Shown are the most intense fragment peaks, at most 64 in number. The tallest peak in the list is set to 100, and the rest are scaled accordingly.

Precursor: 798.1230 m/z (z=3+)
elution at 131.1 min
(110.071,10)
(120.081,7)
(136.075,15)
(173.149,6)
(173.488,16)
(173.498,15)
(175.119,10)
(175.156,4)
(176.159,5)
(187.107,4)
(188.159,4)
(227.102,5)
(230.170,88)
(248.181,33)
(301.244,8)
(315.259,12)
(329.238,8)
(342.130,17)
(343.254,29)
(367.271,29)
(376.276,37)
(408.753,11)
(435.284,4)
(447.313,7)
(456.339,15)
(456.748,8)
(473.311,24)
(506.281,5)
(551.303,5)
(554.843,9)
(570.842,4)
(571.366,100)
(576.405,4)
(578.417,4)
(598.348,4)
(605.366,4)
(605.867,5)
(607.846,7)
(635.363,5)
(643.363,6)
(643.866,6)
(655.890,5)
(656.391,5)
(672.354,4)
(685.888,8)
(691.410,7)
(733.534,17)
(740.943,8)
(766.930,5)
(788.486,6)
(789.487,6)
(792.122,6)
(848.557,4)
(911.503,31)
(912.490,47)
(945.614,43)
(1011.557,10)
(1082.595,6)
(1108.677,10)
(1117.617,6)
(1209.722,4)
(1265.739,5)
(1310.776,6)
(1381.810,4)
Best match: (tmt)-IIDPEDVATTYPDK(tmt)K(tmt)
Certainty: uncertain
Could also be: (tmt)-LLDPEDVATTYPDK(tmt)K(tmt), uncertain
Mass alone cannot separate the I and L versions.
Observed mass: 2391.347 Da
What each peak is (best match): 376.276 [y1]; 733.534 [y2]; 367.271 [y2(2+)]; 848.557 [y3]; 945.614 [y4]; 473.311 [y4(2+)]; 1108.677 [y5]; 554.843 [y5(2+)]; 1209.722 [y6]; 605.366 [y6(2+)]; 1310.776 [y7]; 655.890 [y7(2+)]; 1381.810 [y8]; 691.410 [y8(2+)]; 740.943 [y9(2+)]; 911.503 [y12(2+)]; 343.254 [b1]; 456.339 [b2]; 571.366 [b3]; 912.490 [b6]; 1011.557 [b7]; 1082.595 [b8]; 315.259 [a1]; 792.122 [precursor-H2O(3+)]; 227.102 [internal PE]; 342.130 [internal DPE]; 136.075 [Imm-Y]; 230.170 [cleaved tag]; 605.867 [y6(2+) M+1]; 656.391 [y7(2+) M+1]

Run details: Origin (species): Sus scrofa domesticus. The sample: strain: Large White; material: myocardial tissue. The protein sample was treated with trypsin for digestion. These are HCD spectra acquired on Orbitrap Fusion.